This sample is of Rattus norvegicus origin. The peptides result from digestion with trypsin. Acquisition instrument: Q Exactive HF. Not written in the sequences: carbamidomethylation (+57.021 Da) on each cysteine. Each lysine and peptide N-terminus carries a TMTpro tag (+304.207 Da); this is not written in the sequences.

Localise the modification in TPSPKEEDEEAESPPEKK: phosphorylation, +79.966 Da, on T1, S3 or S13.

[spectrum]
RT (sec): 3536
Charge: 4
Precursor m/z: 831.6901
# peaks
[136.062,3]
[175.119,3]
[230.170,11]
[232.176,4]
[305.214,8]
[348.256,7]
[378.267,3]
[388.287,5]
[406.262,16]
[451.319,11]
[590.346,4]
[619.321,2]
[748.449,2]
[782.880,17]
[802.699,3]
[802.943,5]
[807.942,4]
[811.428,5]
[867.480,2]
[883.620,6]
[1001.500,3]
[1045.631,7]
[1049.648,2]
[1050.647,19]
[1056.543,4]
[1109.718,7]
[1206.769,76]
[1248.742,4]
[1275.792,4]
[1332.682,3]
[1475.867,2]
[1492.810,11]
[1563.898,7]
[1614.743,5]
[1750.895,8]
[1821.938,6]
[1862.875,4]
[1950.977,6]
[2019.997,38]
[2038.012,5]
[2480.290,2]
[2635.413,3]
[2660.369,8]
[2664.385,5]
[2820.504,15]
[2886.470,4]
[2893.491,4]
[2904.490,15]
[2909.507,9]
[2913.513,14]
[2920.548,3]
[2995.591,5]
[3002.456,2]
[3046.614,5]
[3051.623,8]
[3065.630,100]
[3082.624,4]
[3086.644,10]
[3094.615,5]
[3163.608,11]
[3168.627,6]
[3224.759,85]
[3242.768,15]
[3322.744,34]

Position of the modification: S13. Written out: TPSPKEEDEEAES[Phospho]PPEKK. Fits S13, not S3: b8 at 1492.810, b10 at 1750.895 and b12 at 1950.977. Agreement with b1 at 406.262, b8 at 1492.810 and b10 at 1750.895 is found for S13 but not for T1.

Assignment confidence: 0.99
Peak annotations: intact tag = 305.214; a1 = 378.267; b1 = 406.262; y1 = 451.319; b3 = 590.346; b9^2+ = 811.428; y10-H3PO4^2+ = 867.480; y2 = 883.620; y4 = 1109.718; y5 = 1206.769; b6 = 1248.742; y6-H3PO4 = 1275.792; y8-H3PO4 = 1475.867; b8 = 1492.810; b10 = 1750.895; b11 = 1821.938; b12 = 1950.977; b13-H3PO4 = 2019.997; y17-H3PO4 = 2820.504